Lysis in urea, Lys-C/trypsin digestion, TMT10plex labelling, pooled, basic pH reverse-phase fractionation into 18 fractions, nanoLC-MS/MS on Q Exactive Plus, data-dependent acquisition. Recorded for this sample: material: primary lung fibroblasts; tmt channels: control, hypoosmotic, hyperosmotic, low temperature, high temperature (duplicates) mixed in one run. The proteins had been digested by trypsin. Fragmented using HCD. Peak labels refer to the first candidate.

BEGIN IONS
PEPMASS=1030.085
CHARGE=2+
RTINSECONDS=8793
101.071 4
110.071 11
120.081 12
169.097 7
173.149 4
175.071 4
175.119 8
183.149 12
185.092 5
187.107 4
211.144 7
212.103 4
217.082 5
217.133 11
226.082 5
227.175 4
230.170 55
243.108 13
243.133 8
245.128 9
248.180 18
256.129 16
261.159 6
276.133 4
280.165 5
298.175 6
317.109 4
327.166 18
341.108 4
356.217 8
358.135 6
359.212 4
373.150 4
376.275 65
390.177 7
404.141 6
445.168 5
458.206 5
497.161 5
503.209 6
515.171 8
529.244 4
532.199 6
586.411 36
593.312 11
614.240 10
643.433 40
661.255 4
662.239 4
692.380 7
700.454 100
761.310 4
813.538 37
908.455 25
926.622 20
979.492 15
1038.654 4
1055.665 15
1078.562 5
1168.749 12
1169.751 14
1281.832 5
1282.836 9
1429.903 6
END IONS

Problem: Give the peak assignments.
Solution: immonium Q at 101.071, immonium F at 120.081, b_2-H2O at 169.097, internal SS at 175.071, internal PL-CO at 183.149, b_2 at 187.107, internal PL at 211.144, internal GGP at 212.103, internal LL at 227.175, intact tag at 230.170, internal NQ at 243.108, internal LE at 243.133, b_3-H2O at 256.129, internal FL at 261.159, internal QF at 276.133, internal SDN at 317.109, internal LLE at 356.217, internal DNQ at 358.135, y_1 at 376.275, internal NQF at 390.177, internal SSDN at 404.141, internal SDNQ at 445.168, b_5 at 503.209, y_3 at 586.411, b_6-NH3 at 614.240, y_4 at 643.433, y_5 at 700.454, b_7-NH3 at 761.310, y_6 at 813.538, y_7 at 926.622, y_8 at 1055.665, y_9 at 1168.749, y_9 iso1 at 1169.751, y_10 at 1281.832

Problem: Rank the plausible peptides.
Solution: VSSDNQFLLELIGGPLK(tmt)
Probability correct: 99%